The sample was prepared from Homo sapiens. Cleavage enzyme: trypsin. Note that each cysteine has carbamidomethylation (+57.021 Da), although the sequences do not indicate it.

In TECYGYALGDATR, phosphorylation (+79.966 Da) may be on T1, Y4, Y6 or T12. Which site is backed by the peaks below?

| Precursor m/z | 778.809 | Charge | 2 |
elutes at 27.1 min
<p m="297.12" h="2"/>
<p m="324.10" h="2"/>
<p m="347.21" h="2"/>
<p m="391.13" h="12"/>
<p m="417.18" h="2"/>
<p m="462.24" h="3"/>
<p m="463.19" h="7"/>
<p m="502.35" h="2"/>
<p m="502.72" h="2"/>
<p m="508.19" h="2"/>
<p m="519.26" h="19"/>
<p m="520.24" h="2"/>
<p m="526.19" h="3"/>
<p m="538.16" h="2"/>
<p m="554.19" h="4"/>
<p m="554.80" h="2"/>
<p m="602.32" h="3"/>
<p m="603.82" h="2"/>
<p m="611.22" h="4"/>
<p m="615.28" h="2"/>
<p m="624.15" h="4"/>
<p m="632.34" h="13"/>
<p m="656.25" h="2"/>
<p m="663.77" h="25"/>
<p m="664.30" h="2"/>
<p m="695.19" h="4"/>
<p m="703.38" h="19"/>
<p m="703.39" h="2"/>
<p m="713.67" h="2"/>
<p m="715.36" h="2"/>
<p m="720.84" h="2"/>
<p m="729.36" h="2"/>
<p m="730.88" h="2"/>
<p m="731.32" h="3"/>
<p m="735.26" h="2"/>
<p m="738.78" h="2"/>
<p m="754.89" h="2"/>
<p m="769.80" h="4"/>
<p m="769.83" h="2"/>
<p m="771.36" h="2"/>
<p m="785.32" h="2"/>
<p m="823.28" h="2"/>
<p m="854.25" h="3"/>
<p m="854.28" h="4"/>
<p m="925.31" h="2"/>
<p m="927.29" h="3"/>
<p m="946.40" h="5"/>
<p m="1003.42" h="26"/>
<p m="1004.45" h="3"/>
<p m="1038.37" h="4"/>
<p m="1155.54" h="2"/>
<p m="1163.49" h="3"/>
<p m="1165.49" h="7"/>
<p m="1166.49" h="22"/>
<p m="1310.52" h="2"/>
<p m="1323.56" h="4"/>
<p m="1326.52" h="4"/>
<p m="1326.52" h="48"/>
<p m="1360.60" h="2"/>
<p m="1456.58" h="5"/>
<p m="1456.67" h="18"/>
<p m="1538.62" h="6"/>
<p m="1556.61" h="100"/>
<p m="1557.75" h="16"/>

The ions b5 at 611.22, y8 at 946.40 and y9 at 1003.42 fit Y6 and not Y4. What is seen for y11^2 at 663.77, y9 at 1003.42 and y10 at 1166.49 fits Y6 and does not fit T1. Supporting ion data: y5 at 519.26, y6 at 632.34 and y7 at 703.38. Fit: Y6, not T12. Localized to Y6: TECYGY(ph)ALGDATR.

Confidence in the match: almost certain
Ions assigned: 391.13 b3 | 462.24 y4 | 519.26 y5 | 554.19 b4 | 611.22 b5 | 624.15 internal CYGY(ph) | 632.34 y6 | 663.77 y11^2 | 703.38 y7 | 769.80 precursor-H2O^2 | 854.25 b6 | 946.40 y8 | 1003.42 y9 | 1038.37 b8 | 1166.49 y10 | 1326.52 y11 | 1556.61 precursor